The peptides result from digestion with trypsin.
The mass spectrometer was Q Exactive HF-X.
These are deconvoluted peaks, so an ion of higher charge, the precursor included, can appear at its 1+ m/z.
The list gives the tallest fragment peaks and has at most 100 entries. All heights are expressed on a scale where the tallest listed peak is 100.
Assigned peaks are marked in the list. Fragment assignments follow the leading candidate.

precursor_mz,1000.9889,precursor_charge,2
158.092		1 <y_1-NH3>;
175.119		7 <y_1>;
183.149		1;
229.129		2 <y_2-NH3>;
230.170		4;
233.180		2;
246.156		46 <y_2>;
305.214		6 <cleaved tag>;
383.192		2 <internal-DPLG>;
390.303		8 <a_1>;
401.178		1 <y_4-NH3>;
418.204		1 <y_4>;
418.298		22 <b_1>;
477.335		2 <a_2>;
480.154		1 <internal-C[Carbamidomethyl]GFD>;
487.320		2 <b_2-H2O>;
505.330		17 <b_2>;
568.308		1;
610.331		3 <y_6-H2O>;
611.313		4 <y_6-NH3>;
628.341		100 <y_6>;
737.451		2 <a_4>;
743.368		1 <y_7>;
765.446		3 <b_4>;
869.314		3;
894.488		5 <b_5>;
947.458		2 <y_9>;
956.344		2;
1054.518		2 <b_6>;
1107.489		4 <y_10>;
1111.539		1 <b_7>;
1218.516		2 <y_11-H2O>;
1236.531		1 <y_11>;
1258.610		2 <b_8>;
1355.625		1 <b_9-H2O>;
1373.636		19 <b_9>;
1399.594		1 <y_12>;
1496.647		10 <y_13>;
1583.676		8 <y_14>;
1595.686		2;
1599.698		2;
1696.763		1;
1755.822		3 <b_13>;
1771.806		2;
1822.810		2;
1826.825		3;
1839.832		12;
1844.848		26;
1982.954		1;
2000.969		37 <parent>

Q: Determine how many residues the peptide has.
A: It contains 15 residues.

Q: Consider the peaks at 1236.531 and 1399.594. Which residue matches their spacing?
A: They sit 163.063 apart, and that matches tyrosine (Y) (residue mass 163.063).

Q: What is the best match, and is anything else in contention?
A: [TMTpro]-LSPYEC[Carbamidomethyl]GFDPLGDAR
Confidence: 0.99

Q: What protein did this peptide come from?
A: NADH-ubiquinone oxidoreductase chain 3 (R9UCV3), residues 33 to 47.

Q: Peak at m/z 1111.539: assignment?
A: For m/z 1111.539, the assignment is b_7: the first 7 residues (LSPYECG), charge 1+.

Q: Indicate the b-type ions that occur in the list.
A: b1, b2, b4, b5, b6, b7, b8, b9 and b13.

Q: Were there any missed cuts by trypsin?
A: It has none.